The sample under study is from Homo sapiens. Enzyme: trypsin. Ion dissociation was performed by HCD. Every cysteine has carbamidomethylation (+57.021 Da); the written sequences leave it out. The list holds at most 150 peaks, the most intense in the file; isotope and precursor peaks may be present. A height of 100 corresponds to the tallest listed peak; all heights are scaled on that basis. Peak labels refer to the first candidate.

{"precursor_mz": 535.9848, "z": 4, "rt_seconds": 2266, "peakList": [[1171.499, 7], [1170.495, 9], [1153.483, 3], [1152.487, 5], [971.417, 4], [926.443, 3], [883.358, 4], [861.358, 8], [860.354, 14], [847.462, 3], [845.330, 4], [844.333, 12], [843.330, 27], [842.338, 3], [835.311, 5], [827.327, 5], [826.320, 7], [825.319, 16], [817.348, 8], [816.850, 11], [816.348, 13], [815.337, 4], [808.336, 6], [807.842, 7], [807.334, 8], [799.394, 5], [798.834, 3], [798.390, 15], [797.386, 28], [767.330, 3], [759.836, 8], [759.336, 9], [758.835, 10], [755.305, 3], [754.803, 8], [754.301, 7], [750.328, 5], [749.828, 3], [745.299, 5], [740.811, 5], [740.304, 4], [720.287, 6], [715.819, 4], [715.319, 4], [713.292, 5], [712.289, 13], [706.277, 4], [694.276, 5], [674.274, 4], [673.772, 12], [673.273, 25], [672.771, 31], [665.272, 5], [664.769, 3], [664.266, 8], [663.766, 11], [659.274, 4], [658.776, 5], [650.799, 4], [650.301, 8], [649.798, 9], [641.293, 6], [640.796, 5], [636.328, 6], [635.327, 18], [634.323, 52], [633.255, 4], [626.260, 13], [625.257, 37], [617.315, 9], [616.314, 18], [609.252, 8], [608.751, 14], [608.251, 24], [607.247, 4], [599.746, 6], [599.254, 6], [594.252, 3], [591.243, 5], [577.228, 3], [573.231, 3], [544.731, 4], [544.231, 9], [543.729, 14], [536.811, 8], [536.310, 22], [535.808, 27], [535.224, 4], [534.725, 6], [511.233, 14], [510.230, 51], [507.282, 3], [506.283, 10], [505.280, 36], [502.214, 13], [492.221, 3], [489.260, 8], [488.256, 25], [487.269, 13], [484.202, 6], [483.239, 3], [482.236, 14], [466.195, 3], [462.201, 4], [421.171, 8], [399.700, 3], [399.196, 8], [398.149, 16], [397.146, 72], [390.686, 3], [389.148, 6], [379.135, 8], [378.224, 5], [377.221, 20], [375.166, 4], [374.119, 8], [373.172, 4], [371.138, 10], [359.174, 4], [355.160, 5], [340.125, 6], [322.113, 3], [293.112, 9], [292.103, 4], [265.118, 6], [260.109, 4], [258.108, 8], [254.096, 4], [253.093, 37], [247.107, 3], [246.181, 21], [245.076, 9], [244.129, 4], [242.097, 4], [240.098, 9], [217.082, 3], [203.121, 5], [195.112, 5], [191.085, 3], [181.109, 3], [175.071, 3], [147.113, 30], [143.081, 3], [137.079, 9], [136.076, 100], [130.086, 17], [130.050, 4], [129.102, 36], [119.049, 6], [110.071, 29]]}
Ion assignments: 147.113 y1+ +K, 246.181 y2+ +V, 377.221 y3+ +M, 505.280 y4+ +Q, 634.323 y5+ +E, 797.386 y6+ +Y, 399.196 y6++, 1170.495 y9+ +DEE, 649.798 y10++ +K, 715.319 y11++ +M, 758.835 y12++ +S, 816.348 y13++ +D, 253.093 b2+ +HD, 340.125 b3+ +S, 397.146 b4+ +G, 510.230 b5+ +L, 625.257 b6+ +D, 712.289 b7+ +S, 843.330 b8+ +M, 971.417 b9+ +K, 543.729 b10++ +D, 608.251 b11++ +E, 672.771 b12++ +E, 754.301 b13++ +Y, 129.102 y1-H2O+, 130.086 y1-NH3+, 487.269 y4-H2O+, 488.256 y4-NH3+, 616.314 y5-H2O+, 390.686 y6-NH3++, 1152.487 y9-H2O+, 640.796 y10-H2O++, 749.828 y12-H2O++, 750.328 y12-NH3++, 322.113 b3-H2O+, 379.135 b4-H2O+, 492.221 b5-H2O+, 607.247 b6-H2O+, 694.276 b7-H2O+, 825.319 b8-H2O+, 663.766 b12-H2O++, 745.299 b13-H2O++, 482.236 a5+, 815.337 a8+, 217.082 int(DE-CO), 240.098 int(EQ-H2O), 244.129 int(KD), 245.076 int(DE), 258.108 int(EQ), 260.109 int(QM), 265.118 int(EY-CO), 293.112 int(EY), 355.160 int(KDE-H2O), 359.174 int(QMV), 371.138 int(EQM-H2O), 373.172 int(KDE), 374.119 int(DEE), 389.148 int(EQM), 421.171 int(YEQ), 462.201 int(DSMK), 502.214 int(KDEE), 110.071 imm H, 136.076 imm Y, 137.079 imm Y 13C, 254.096 b2+ 13C, 378.224 y3+ 13C, 398.149 b4+ 13C, 399.700 y6++ 13C, 483.239 a5+ 13C, 489.260 y4-NH3+ 13C, 506.283 y4+ 13C, 507.282 y4+ 13C2, 511.233 b5+ 13C, 544.231 b10++ 13C, 544.731 b10++ 13C2, 608.751 b11++ 13C, 609.252 b11++ 13C2, 617.315 y5-H2O+ 13C, 626.260 b6+ 13C, 635.327 y5+ 13C, 636.328 y5+ 13C2, 641.293 y10-H2O++ 13C, 650.301 y10++ 13C, 650.799 y10++ 13C2, 664.266 b12-H2O++ 13C, 664.769 b12-H2O++ 13C2, 665.272 b12-H2O++ 13C3, 673.273 b12++ 13C, 673.772 b12++ 13C2, 674.274 b12++ 13C3, 713.292 b7+ 13C, 715.819 y11++ 13C, 754.803 b13++ 13C, 755.305 b13++ 13C2, 759.336 y12++ 13C, 759.836 y12++ 13C2, 798.390 y6+ 13C, 799.394 y6+ 13C2, 816.850 y13++ 13C, 817.348 y13++ 13C2, 826.320 b8-H2O+ 13C, 827.327 b8-H2O+ 13C2, 844.333 b8+ 13C, 845.330 b8+ 13C2, 1153.483 y9-H2O+ 13C, 1171.499 y9+ 13C
Top hit: HDSGLDSMKDEEYEQMVK (prob. 99%)
Share of listed intensity explained: 84%; Source protein: NF-kappa-B inhibitor alpha (NFKBIA, P25963); Residues: 30-47; Protein's organism: Homo sapiens; Order not shown by the fragments: H1-D2